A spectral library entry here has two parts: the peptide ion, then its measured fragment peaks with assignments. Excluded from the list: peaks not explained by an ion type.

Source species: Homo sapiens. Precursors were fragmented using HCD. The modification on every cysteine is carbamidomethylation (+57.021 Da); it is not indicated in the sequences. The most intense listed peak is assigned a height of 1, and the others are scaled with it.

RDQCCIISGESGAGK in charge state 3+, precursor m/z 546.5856
101.072:0.147 Imm-Q
102.055:0.122 Imm-E
129.102:0.396 y1-H2O
130.086:0.160 y1-NH3
133.043:0.269 Imm-C(cam)
147.113:0.419 y1
186.123:0.155 y2-H2O
201.123:0.116 int(IS)
204.134:0.219 y2
280.616:0.204 b4^2
332.194:0.166 y4
360.629:0.134 b5^2
400.193:0.138 b3
419.223:0.220 y5
560.227:0.234 b4
605.288:0.388 y7
674.310:0.117 y8-H2O
692.326:1.000 y8
720.254:0.641 b5
805.408:0.399 y9
833.336:0.625 b6
ID confidence: 99%

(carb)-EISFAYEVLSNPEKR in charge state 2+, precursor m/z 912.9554
136.075:0.538 Imm-Y
173.055:0.508 b1
173.128:0.222 int(IS-CO)
175.118:0.610 y1
201.122:0.306 int(IS)
235.107:0.226 int(SF)
286.138:0.481 b2
303.213:0.400 y2
355.160:1.000 b3-H2O
373.169:0.281 b3
502.228:0.807 b4-H2O
520.237:0.291 b4
529.309:0.366 y4
591.274:0.683 b5
730.382:0.580 y6
770.390:0.274 y13^2
843.466:0.728 y7
942.534:0.508 y8
1071.570:0.539 y9
1234.636:0.523 y10
1305.682:0.419 y11
ID confidence: 99%